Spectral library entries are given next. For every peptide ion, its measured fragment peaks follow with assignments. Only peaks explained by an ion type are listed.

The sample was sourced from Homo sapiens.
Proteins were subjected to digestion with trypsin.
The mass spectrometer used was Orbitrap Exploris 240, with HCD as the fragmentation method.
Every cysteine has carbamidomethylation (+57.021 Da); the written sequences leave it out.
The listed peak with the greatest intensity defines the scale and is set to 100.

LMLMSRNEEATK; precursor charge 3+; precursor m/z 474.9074
102.055	7	imm(E)
104.053	27	imm(M)
112.087	5	imm(R-NH3)
129.102	75	y1-H2O
130.086	35	y1-NH3
147.113	32	y1
217.137	100	a2
245.131	26	b2
248.159	15	y2
319.197	10	y3
467.728	6	y8^2
533.249	15	y9^2
581.283	6	y10-NH3^2
589.795	39	y10^2
655.313	21	y11^2
934.454	6	y8
Confidence: 99%

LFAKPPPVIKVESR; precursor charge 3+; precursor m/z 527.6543
102.055	8	imm(E)
120.081	70	imm(F)
175.119	32	y1
233.164	55	a2
261.159	40	b2
262.149	37	y2
327.700	18	b6^2
391.192	14	y3
391.233	11	int. PPPV
464.285	32	y8^2
490.259	44	y4
512.809	77	y9^2
561.336	100	y10^2
618.357	41	y5
625.385	9	y11^2
731.440	33	y6
830.515	9	y7
850.509	12	b8
927.561	42	y8
1024.606	15	y9
1121.655	12	y10
1122.649	13	y10+i
Confidence: 99%

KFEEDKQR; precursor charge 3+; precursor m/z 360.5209
101.108	3	a1
102.055	13	imm(E)
112.087	9	imm(R-NH3)
120.081	100	imm(F)
157.109	4	y1-H2O
158.092	5	y1-NH3
175.119	33	y1
207.626	14	y3-NH3^2
216.140	13	y3^2
244.130	6	int. DK
249.123	39	int. FE-CO
259.092	3	int. EE
259.145	7	b2-NH3
264.648	4	y4-H2O^2
273.653	16	y4^2
277.117	22	int. FE
286.151	15	y2-NH3
303.177	47	y2
329.169	13	y5-H2O^2
338.174	5	y5^2
354.845	14	prec-NH3^3
387.202	4	b3-H2O
388.188	5	b3-NH3
393.690	27	y6-H2O^2
402.695	13	y6^2
431.273	29	y3
467.718	7	y7-NH3^2
476.229	35	y7^2
517.230	4	b4-NH3
529.271	4	y4-NH3
546.298	20	y4
632.260	3	b5-NH3
657.332	6	y5-H2O
658.320	6	y5-NH3
675.341	44	y5
786.373	5	y6-H2O
804.382	20	y6
Confidence: 99%

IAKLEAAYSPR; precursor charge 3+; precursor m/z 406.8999
102.055	9	imm(E)
136.075	100	imm(Y)
157.133	17	a2
175.118	47	y1
185.129	8	b2
200.139	18	int. AK
243.133	10	int. LE
255.143	23	y2-NH3
272.170	24	y2
295.214	7	b3-H2O
359.204	41	y3
442.263	7	int. AKLE
522.266	64	y4
593.302	22	y5
626.389	7	b6
664.339	20	y6
793.383	28	y7
906.468	40	y8
Confidence: 99%

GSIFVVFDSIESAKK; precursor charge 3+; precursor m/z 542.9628
102.055	4	imm(E)
117.066	13	a2
120.081	100	imm(F)
127.050	5	b2-H2O
129.102	34	y1-H2O
130.087	6	y1-NH3
145.061	12	b2
147.112	15	y1
171.149	32	int. VV-CO
199.144	14	int. VV
200.139	14	int. AK
219.149	90	int. FV-CO
230.150	4	a3
233.165	19	int. IF-CO
240.134	37	b3-H2O
247.144	71	int. FV
257.198	3	y2-H2O
258.145	10	b3
261.159	18	int. IF
263.103	6	int. FD
275.208	8	y2
332.124	3	int. FDS-H2O
346.246	4	y3
350.135	4	int. FDS
360.228	6	int. IFV
362.170	5	int. VFD
381.721	3	y7^2
433.276	17	y4
486.271	3	b5-H2O
512.768	13	y9^2
553.294	3	y10-H2O^2
611.836	8	y11^2
675.406	7	y6
685.369	9	y12^2
762.435	24	y7
859.449	4	y8-H2O
877.462	47	y8
1006.516	4	y9-H2O
1024.531	51	y9
1123.602	32	y10
Confidence: 99%